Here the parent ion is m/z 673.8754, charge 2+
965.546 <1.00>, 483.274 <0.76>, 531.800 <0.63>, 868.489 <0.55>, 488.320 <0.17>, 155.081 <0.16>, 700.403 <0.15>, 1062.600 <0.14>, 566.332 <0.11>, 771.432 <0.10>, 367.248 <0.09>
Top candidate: VGAGPPPAPDLSLR (90%)
PTMs: none
Formula: C60H99N17O18
Error: +0.6 ppm
Backbone bonds with an ion: 6 of 13
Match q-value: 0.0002
Precursor neutral mass: 1345.736 Da
Residues whose order the peaks leave open: V1-G4, P9-D10, L11-R14
Fragment matches: 965.546 (y9+), 483.274 (y9++), 531.800 (y10++), 868.489 (y8+), 488.320 (y4+), 155.081 (int. GP), 700.403 (y6+), 1062.600 (y10+), 771.432 (y7+)

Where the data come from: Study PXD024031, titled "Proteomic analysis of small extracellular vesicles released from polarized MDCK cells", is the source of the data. Sample origin: Canis lupus familiaris. The sample: strain: MDCK; material: small extracellular vesicles (100,000 g pellet) from conditioned medium; medium: culture medium without fetal bovine serum. Enzyme used for proteolysis: trypsin. Instrument | Q Exactive.